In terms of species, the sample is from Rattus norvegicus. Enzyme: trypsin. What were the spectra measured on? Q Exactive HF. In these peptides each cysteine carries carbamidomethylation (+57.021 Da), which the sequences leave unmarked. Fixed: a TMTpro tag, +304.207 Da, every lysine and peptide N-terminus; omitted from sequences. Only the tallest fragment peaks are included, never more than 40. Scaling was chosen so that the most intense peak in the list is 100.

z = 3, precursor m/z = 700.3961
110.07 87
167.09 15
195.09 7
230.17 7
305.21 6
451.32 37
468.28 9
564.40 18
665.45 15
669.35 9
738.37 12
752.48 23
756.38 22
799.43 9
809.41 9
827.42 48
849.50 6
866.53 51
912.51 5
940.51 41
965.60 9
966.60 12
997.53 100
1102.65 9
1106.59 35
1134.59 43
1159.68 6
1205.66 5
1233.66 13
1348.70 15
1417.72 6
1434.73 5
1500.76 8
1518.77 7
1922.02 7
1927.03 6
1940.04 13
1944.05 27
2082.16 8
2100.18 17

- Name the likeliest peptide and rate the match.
  YSNSALGHVNSTIK
Estimated confidence: 99%
Not ruled out: -

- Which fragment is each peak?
  y1+ = 451.32; y2+ = 564.40; y3+ = 665.45; y4+ = 752.48; y5+ = 866.53; y6+ = 965.60; y7+ = 1102.65; y8+ = 1159.68; b1+ = 468.28; b3+ = 669.35; b4+ = 756.38; b5+ = 827.42; b6+ = 940.51; b7+ = 997.53; b8+ = 1134.59; b9+ = 1233.66; b11+ = 1434.73; y5-NH3+ = 849.50; b4-H2O+ = 738.37; b5-H2O+ = 809.41; a5+ = 799.43; a6+ = 912.51; a8+ = 1106.59; a9+ = 1205.66; int. GH-CO = 167.09; int. GH = 195.09; Imm-H = 110.07; cleaved tag = 305.21

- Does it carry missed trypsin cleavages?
  It has none.

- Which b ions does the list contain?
  b1, b3, b4, b5, b6, b7, b8, b9 and b11.

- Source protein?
  Reticulon-4 (Rtn4, Q9JK11), residues 1062 to 1075.

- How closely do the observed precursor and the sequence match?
  Computed m/z 700.3962, giving -0.2 ppm error.